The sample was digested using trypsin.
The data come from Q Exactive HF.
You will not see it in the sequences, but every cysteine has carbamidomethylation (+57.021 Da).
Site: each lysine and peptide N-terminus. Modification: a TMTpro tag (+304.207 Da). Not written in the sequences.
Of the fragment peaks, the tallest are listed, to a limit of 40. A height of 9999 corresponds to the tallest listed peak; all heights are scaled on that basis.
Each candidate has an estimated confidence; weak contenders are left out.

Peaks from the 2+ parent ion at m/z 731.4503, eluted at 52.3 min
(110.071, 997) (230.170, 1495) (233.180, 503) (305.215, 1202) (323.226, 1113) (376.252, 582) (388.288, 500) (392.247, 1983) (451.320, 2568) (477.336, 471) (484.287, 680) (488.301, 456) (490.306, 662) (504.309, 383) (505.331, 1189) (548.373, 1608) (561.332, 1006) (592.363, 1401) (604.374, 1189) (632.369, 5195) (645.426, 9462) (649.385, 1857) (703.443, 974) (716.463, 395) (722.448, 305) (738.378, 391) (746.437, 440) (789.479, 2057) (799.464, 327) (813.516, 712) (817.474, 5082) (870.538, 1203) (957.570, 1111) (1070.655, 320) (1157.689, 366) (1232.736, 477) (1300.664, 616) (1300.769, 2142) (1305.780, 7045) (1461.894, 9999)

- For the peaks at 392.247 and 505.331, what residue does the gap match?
  Subtraction gives 113.084, which matches the residue mass of leucine or isoleucine (L/I) (113.084).

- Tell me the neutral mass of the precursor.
  A neutral mass of 1460.886 Da follows from (m/z − 1.00728) × 2.

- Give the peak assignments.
  y1	451.320
y2	548.373
y3	645.426
y4	716.463
y5	813.516
y6	870.538
y7	957.570
y8	1070.655
b1	392.247
b2	505.331
b3	592.363
b4	649.385
b5	746.437
b6	817.474
b6-H2O	799.464
a2	477.336
a6	789.479
prec-H2O^2	722.448
prec	1461.894
whole tag	305.215

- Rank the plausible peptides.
  1. SISGPAPPK [99%]